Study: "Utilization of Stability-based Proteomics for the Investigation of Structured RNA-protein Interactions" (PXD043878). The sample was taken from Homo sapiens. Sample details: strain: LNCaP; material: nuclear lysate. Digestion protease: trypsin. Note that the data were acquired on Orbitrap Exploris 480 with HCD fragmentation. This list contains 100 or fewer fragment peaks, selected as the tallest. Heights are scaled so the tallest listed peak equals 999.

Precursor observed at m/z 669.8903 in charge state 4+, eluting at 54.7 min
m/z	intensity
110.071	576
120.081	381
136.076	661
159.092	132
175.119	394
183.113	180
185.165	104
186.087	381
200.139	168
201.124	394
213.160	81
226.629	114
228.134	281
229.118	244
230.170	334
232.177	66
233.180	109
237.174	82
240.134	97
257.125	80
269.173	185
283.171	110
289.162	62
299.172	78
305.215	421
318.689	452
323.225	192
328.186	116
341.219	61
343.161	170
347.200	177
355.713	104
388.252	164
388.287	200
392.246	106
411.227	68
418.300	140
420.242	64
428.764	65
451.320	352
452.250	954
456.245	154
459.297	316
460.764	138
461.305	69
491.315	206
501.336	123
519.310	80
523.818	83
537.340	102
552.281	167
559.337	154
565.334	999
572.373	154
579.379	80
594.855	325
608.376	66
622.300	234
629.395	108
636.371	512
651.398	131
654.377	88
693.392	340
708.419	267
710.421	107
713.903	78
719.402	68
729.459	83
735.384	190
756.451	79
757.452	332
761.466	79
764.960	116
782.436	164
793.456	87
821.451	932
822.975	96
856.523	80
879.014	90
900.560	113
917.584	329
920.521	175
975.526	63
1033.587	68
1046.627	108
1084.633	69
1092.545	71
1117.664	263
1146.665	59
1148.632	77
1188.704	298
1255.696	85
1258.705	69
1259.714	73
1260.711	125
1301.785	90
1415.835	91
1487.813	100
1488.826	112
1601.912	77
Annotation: y(1) = 175.119, int VL-CO = 185.165, int GQ = 186.087, int QV-CO = 200.139, int LD-CO = 201.124, int VL = 213.160, int QV = 228.134, int LD = 229.118, int AGQ = 257.125, y(2) = 289.162, int NLA = 299.172, intact tag = 305.215, int VLD = 328.186, int QVL = 341.219, int DIN = 343.161, b(1) = 452.250, int QVLD = 456.245, y(5)²⁺ = 459.297, b(2)-CH4SO = 501.336, y(6)²⁺ = 523.818, a(2) = 537.340, y(7)²⁺ = 559.337, b(2) = 565.334, b(3)-CH4SO = 572.373, y(8)²⁺ = 594.855, a(3) = 608.376, b(4)-CH4SO = 629.395, b(3) = 636.371, y(9)²⁺ = 651.398, b(4) = 693.392, y(10)²⁺ = 708.419, y(11)-NH3²⁺ = 756.451, b(5)-CH4SO = 757.452, y(11)²⁺ = 764.960, a(5) = 793.456, b(5) = 821.451, b(6)-CH4SO = 856.523, y(13)²⁺ = 879.014, y(5)-NH3 = 900.560, y(5) = 917.584, b(6) = 920.521, y(6) = 1046.627, b(8)-CH4SO = 1084.633, y(7) = 1117.664, b(8) = 1148.632, y(8) = 1188.704, y(9) = 1301.785, y(10) = 1415.835
Peptide: [TMTpro]-M[Oxidation]IAGQVLDINLAAEPK[TMTpro]VNR
How sure: 99%
Competing matches: none close
Calculated monoisotopic mass: 2675.5290 Da
Mass error: +1.2 ppm
Intensity explained: 58%
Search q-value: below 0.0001
From protein: Heterogeneous nuclear ribonucleoproteins C1/C2 (HNRNPC, P07910)
Protein positions: 74-92
Species: Homo sapiens
Observed mass: 2675.532 Da